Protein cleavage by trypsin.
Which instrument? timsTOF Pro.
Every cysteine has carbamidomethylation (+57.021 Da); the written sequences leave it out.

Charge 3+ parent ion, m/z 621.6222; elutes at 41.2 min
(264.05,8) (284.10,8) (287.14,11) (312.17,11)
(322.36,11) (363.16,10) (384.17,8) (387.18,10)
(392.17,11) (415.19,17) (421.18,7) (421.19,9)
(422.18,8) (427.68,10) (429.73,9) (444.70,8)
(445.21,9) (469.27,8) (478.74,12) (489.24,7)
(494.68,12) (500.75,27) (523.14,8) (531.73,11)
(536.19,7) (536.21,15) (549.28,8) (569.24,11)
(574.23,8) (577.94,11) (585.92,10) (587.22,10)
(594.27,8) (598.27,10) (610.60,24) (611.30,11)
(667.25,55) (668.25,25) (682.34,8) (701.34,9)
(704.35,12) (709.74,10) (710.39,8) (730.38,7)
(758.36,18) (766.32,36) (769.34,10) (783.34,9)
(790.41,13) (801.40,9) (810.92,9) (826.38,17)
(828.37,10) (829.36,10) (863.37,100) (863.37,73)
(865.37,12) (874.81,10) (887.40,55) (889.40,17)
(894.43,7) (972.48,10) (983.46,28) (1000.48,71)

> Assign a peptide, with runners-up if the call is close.
NPVYHFEIPVMDMDR (99%)

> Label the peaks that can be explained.
421.19 -> y3 | 536.21 -> y4 | 667.25 -> y5 | 766.32 -> y6 | 863.37 -> y7 | 826.38 -> y13²⁺ | 611.30 -> b5 | 758.36 -> b6 | 887.40 -> b7 | 1000.48 -> b8 | 500.75 -> b8²⁺ | 549.28 -> b9²⁺ | 594.27 -> b5-NH3 | 983.46 -> b8-NH3 | 972.48 -> a8

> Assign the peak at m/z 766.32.
For m/z 766.32, the assignment is y6: the last 6 residues (VMDMDR), charge 1+.

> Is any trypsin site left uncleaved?
The peptide contains none.

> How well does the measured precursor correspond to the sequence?
Referenced to the computed m/z of 621.6237, the error is -2.3 ppm.

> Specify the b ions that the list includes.
b5, b6, b7, b8 and b9.